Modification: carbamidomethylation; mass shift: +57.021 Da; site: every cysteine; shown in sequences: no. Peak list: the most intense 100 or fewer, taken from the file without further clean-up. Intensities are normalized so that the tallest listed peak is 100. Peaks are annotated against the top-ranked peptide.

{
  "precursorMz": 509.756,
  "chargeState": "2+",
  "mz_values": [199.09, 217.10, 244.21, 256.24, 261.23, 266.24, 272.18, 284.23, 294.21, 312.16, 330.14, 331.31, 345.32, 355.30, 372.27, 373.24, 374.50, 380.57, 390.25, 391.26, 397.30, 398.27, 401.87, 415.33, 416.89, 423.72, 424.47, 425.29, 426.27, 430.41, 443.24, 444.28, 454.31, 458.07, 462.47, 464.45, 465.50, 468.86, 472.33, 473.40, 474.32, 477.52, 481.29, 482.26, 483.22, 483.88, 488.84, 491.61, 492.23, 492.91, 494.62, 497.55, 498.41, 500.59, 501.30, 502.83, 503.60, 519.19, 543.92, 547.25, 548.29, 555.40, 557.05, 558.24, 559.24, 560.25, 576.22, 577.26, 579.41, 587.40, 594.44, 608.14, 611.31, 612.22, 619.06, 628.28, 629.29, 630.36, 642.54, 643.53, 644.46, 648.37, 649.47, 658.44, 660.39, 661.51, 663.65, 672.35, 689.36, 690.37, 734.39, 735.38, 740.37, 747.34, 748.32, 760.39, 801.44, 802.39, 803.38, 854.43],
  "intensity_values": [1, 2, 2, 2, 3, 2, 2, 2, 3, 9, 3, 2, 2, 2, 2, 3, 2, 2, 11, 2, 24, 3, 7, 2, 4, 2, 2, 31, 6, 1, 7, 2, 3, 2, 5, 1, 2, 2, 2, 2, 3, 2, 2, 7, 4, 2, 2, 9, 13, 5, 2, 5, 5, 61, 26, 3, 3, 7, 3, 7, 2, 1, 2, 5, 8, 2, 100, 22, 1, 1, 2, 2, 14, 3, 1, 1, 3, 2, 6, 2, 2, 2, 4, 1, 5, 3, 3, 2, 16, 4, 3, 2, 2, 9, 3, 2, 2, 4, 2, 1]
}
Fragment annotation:
261.23 → y2
312.16 → b3-H2O
330.14 → b3
390.25 → y3
391.26 → y3+i
425.29 → b4-H2O
426.27 → b4-H2O+i
443.24 → b4
444.28 → b4+i
482.26 → b5-H2O
500.59 → prec-H2O^2
519.19 → y4
558.24 → y5-H2O
559.24 → y5-NH3
560.25 → y5-NH3+i
576.22 → y5
577.26 → y5+i
611.31 → b6-H2O
612.22 → b6-H2O+i
629.29 → b6
672.35 → y6-NH3
689.36 → y6
690.37 → y6+i
740.37 → b7-H2O
802.39 → y7
803.38 → y7+i
What it could be: {"ESLLGEENK": "secure"}
Modified residues: none; Calculated monoisotopic mass: 1017.4979 Da; Intensity explained: 57%; Backbone bonds with an ion: 6 of 8; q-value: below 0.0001

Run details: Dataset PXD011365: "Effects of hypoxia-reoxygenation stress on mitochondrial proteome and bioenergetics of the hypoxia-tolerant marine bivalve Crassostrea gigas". This sample is of Magallana gigas origin. The digesting enzyme was trypsin. Fragment tolerance: 0.5 m/z.